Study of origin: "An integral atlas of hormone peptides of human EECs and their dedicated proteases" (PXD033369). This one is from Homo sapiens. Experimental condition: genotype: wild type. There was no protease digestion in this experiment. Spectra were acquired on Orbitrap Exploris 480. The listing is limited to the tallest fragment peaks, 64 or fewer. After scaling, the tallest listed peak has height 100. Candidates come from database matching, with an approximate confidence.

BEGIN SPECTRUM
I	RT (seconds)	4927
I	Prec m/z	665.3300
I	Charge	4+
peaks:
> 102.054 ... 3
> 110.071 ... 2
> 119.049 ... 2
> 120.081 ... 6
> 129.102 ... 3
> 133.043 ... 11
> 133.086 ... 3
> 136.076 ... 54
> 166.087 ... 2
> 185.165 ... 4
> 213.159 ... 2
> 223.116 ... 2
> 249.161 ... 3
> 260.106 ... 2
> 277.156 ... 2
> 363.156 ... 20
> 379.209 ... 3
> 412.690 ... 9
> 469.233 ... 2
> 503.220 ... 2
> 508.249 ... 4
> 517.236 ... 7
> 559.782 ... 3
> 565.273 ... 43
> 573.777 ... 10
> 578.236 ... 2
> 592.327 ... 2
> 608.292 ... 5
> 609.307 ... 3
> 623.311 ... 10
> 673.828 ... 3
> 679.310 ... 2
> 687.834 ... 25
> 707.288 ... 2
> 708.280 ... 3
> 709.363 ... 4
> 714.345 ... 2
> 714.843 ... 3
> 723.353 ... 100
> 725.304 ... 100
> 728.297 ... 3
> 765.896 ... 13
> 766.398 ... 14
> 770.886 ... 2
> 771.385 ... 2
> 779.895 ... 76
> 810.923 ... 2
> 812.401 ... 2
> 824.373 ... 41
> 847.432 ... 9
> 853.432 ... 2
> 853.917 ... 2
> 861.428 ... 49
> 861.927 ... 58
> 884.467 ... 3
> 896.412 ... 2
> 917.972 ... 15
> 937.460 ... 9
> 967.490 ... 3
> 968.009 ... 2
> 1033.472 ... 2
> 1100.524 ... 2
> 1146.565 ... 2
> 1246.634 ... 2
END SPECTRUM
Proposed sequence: VNQHLC[Carbamidomethyl]GSHLVEALYLVC[Carbamidomethyl]GERGF
Conf.: secure
Lower-ranked matches: n/a
Modified residues: carbamidomethylation on C6 and carbamidomethylation on C18; Calculated mass: 2657.2843 Da; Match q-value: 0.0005; Measured neutral mass: 2657.291 Da
Peak identities: 102.054 [immonium E]; 110.071 [immonium H]; 120.081 [immonium F]; 133.043 [immonium C(cam)]; 136.076 [immonium Y]; 166.087 [y1]; 185.165 [int(LV-CO)]; 213.159 [int(LV)]; 249.161 [int(LY-CO)]; 260.106 [int(VC[Carbamidomethyl])]; 277.156 [int(LY)]; 363.156 [y6^2]; 379.209 [y3]; 412.690 [y7^2]; 469.233 [y8^2]; 508.249 [y4]; 517.236 [b9^2]; 565.273 [y5]; 573.777 [b10^2]; 592.327 [b5]; 623.311 [b11^2]; 687.834 [b12^2]; 707.288 [y6-H2O]; 708.280 [y6-NH3]; 714.345 [b13-H2O^2]; 714.843 [b13-NH3^2]; 723.353 [b13^2]; 725.304 [y6]; 770.886 [b14-H2O^2]; 771.385 [b14-NH3^2]; 779.895 [b14^2]; 824.373 [y7]; 861.428 [b15^2]; 861.927 [b15^2 isotope]; 896.412 [b8]; 917.972 [b16^2]; 937.460 [y8]; 1033.472 [b9]; 1100.524 [y9]